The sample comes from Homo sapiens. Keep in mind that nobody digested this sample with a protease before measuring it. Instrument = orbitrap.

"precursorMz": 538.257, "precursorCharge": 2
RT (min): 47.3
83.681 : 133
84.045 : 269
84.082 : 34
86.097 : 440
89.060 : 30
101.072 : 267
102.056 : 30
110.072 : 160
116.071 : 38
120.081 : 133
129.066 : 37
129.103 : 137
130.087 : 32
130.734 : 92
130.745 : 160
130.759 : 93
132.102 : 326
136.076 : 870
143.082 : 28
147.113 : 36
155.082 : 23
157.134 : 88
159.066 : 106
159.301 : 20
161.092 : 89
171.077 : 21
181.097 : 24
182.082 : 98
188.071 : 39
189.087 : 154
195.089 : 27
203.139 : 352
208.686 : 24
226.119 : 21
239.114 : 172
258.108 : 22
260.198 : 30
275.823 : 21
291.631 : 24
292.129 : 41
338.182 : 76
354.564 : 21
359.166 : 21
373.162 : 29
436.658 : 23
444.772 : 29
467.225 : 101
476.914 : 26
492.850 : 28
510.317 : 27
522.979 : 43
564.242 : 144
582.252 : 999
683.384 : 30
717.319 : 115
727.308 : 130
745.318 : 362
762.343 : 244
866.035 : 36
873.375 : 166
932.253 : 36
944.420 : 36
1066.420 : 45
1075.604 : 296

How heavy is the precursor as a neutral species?
1074.499 Da [(m/z − 1.00728) × 2].

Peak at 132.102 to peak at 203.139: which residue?
The gap comes to 71.037. The residue that fits is alanine (A), residue mass 71.037.

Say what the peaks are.
immonium E-H2O = 84.045 | immonium L/I = 86.097 | immonium Q = 101.072 | immonium E = 102.056 | immonium H = 110.072 | y1 = 132.102 | immonium Y = 136.076 | y2 = 203.139 | b2 = 239.114 | b5++ = 291.631 | int. YQ = 292.129 | b3 = 338.182 | b6++ = 373.162 | b4 = 467.225 | b5-H2O = 564.242 | b5 = 582.252 | a6 = 717.319 | b6-H2O = 727.308 | b6 = 745.318 | b7 = 873.375 | b8 = 944.420

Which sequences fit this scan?
HTVEDYQAI
Chance of being right: 0.99
Alternatives: none

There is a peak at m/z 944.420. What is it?
At m/z 944.420 the ion is b8, which denotes the first 8 residues (HTVEDYQA), charge 1+.